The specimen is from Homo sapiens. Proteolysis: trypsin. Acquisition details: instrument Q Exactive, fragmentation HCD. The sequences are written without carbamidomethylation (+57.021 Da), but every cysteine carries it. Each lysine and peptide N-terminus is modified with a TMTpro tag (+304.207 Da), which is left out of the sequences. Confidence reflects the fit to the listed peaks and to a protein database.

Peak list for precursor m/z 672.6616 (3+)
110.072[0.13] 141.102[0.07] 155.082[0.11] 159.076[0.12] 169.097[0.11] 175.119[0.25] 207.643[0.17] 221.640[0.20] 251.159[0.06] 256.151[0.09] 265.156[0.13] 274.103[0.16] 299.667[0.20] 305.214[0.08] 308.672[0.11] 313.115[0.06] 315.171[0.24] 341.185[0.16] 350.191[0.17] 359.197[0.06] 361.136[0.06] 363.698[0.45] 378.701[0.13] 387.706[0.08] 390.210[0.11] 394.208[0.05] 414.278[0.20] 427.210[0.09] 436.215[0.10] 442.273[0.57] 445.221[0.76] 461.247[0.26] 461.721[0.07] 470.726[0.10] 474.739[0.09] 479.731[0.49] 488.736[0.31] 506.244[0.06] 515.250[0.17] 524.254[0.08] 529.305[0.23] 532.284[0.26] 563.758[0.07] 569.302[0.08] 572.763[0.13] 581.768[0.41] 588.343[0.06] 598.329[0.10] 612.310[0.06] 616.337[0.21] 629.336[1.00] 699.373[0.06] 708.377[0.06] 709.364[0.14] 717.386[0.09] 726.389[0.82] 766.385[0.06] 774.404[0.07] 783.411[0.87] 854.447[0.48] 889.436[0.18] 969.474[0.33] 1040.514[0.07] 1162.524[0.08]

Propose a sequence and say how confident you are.
HSSTGDSADAGPPAAGSAR (confidence 99%)

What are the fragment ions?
{"175.119": "y_1", "390.210": "y_4", "461.247": "y_5", "532.284": "y_6", "629.336": "y_7", "315.171": "y_7²⁺", "726.389": "y_8", "363.698": "y_8²⁺", "783.411": "y_9", "854.447": "y_10", "969.474": "y_11", "1040.514": "y_12", "442.273": "b_1", "221.640": "b_1²⁺", "529.305": "b_2", "265.156": "b_2²⁺", "616.337": "b_3", "308.672": "b_3²⁺", "717.386": "b_4", "359.197": "b_4²⁺", "774.404": "b_5", "387.706": "b_5²⁺", "889.436": "b_6", "445.221": "b_6²⁺", "488.736": "b_7²⁺", "524.254": "b_8²⁺", "1162.524": "b_9", "581.768": "b_9²⁺", "612.310": "y_7-NH3", "708.377": "y_8-H2O", "709.364": "y_8-NH3", "766.385": "y_9-NH3", "256.151": "b_2-H2O²⁺", "598.329": "b_3-H2O", "299.667": "b_3-H2O²⁺", "699.373": "b_4-H2O", "350.191": "b_4-H2O²⁺", "378.701": "b_5-H2O²⁺", "436.215": "b_6-H2O²⁺", "479.731": "b_7-H2O²⁺", "572.763": "b_9-H2O²⁺", "414.278": "a_1", "588.343": "a_3", "141.102": "int. PA-CO", "155.082": "int. GP", "159.076": "int. TG", "169.097": "int. PA", "274.103": "int. TGD", "361.136": "int. STGD", "394.208": "int. PPAAG", "110.072": "H immonium", "305.214": "cleaved tag"}

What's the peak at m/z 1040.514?
You are looking at y_12 at m/z 1040.514, which corresponds to the last 12 residues (ADAGPPAAGSAR), charge 1+.

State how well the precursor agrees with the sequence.
Taking 672.6616 as the calculated m/z, the error equals 0.0 ppm.

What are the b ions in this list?
b1, b2, b3, b4, b5, b6, b7, b8 and b9.